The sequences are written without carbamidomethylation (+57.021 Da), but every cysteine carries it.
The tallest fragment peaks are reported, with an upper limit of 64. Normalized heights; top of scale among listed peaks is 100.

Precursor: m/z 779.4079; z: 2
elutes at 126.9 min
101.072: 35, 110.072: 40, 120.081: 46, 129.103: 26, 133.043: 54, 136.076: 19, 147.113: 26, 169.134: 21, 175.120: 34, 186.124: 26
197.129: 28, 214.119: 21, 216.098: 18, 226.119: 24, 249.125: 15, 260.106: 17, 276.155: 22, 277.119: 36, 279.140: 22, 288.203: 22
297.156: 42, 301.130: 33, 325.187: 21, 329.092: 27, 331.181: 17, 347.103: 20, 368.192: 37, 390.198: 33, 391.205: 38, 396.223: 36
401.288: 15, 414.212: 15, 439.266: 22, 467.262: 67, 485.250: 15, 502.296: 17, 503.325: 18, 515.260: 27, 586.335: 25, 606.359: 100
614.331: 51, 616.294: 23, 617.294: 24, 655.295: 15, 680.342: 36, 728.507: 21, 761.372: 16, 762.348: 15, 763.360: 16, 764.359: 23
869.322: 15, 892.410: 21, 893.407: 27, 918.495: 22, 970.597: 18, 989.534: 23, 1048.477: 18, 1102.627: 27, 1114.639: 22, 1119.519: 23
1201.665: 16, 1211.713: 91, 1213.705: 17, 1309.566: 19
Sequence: EGCPGSNQTLLLLR, probability 99%
Modified residues: only the fixed ones
Elemental formula: C65H112N20O22S
Theoretical neutral mass: 1556.7981 Da
Explained intensity: 25%
Cleavages seen: 6 of 13
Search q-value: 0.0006
Measured neutral mass: 1556.801 Da
Peaks accounted for: 101.07 imm Q, 133.04 imm C(cam), 175.12 y1, 288.20 y2, 329.09 b3-H2O, 347.10 b3, 401.29 y3, 606.36 y11++, 728.51 y6, 970.60 y8, 1211.71 y11

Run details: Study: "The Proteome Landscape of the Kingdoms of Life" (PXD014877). Sample details: organism: Gallus gallus; fraction: high-pH fraction 7. Peptides were produced with trypsin as the protease. Fragmentation was carried out by HCD, with Q Exactive as the instrument.